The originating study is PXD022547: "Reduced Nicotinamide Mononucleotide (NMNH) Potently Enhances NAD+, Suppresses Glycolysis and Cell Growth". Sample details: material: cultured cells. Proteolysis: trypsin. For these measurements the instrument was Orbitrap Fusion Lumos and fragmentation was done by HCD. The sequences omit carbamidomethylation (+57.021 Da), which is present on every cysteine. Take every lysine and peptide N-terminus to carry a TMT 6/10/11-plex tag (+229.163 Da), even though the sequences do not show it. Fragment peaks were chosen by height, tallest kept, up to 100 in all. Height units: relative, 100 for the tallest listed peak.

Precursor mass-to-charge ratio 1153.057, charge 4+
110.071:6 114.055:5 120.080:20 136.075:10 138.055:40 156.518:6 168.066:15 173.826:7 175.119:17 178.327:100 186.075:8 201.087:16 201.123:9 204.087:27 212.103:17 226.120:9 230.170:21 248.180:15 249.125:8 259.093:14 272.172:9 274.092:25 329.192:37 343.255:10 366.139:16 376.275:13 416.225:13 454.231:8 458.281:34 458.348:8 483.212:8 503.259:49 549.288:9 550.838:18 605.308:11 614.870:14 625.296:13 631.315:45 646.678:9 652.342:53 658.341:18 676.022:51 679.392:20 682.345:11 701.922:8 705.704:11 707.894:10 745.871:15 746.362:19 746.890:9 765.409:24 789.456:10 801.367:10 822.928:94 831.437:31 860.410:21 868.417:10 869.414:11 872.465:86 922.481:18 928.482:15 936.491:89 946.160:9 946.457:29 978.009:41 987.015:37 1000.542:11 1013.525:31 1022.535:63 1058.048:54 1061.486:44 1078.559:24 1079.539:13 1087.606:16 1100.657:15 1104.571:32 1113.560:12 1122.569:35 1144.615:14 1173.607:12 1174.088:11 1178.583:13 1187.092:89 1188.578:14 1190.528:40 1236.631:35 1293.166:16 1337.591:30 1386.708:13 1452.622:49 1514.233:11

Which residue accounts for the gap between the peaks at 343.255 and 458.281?
The step is 115.026; aspartate (D) has residue mass 115.027 and matches it.

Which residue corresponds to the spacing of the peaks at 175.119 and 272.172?
The gap equals 97.053 and corresponds to proline (P), which has a residue mass of 97.053.

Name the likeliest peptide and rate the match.
LDGKLDQEGDDVQTAAEEVLADGDTLDFEDDTVQSSGPR (0.99)

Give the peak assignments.
120.080 [imm(F)], 175.119 [y1+], 201.087 [int(AE)], 201.123 [int(TV)], 230.170 [whole tag], 259.093 [int(EE)], 272.172 [y2+], 329.192 [y3+], 343.255 [b1+], 416.225 [y4+], 458.281 [b2+], 503.259 [y5+], 550.838 [b6++], 614.870 [b7++], 631.315 [y6+], 679.392 [b8++], 707.894 [b9++], 765.409 [b10++], 822.928 [b11++], 831.437 [y8+], 872.465 [b12++], 936.491 [b13++], 946.457 [y9+], 978.009 [b14-H2O++], 987.015 [b14++], 1013.525 [b15-H2O++], 1022.535 [b15++], 1058.048 [b16++], 1061.486 [y10+], 1100.657 [b6+], 1113.560 [b17-H2O++], 1122.569 [b17++], 1178.583 [b18-NH3++], 1187.092 [b18++], 1190.528 [y11+], 1236.631 [b19++], 1293.166 [b20++], 1337.591 [y12+], 1452.622 [y13+], 1514.233 [b25-NH3++]

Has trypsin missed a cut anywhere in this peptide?
The enzyme failed to cut after K4, giving a count of 1.

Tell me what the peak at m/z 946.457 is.
The signal at m/z 946.457 is annotated y9+: the last 9 residues (DTVQSSGPR), charge 1+.